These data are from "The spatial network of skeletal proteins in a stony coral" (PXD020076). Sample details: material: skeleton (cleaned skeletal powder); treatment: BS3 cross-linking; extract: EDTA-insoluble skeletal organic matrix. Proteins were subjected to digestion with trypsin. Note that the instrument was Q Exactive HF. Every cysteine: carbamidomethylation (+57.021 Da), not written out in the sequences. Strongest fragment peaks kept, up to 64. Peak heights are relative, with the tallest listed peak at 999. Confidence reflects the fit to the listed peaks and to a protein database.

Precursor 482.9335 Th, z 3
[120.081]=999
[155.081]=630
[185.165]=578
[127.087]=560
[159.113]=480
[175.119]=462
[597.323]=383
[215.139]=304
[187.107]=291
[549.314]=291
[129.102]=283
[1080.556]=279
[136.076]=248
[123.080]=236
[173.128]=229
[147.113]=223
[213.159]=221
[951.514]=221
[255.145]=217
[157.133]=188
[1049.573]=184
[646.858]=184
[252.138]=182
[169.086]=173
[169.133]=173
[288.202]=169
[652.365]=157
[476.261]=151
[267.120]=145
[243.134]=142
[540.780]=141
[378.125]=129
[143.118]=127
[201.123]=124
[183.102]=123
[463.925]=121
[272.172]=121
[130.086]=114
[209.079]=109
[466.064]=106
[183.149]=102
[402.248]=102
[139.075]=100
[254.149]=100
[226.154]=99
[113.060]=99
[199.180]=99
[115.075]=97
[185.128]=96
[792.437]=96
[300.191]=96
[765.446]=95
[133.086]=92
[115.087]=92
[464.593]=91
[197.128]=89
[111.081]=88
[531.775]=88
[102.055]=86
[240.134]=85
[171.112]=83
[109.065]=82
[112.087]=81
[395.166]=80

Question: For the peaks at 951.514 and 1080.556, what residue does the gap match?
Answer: The gap comes to 129.042. The residue that fits is glutamate (E), residue mass 129.043.

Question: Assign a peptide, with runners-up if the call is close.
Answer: GPVLEDALKETFK (0.99)

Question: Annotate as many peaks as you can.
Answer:
y(1)	147.113
y(5)	652.365
y(6)	765.446
y(8)	951.514
y(8)^2	476.261
y(9)	1080.556
y(9)^2	540.780
y(10)^2	597.323
y(11)^2	646.858
y(12)^3	463.925
b(2)	155.081
b(3)	254.149
y(1)-H2O	129.102
y(1)-NH3	130.086
y(9)-H2O^2	531.775
a(2)	127.087
a(3)	226.154
immonium E	102.055
immonium F	120.081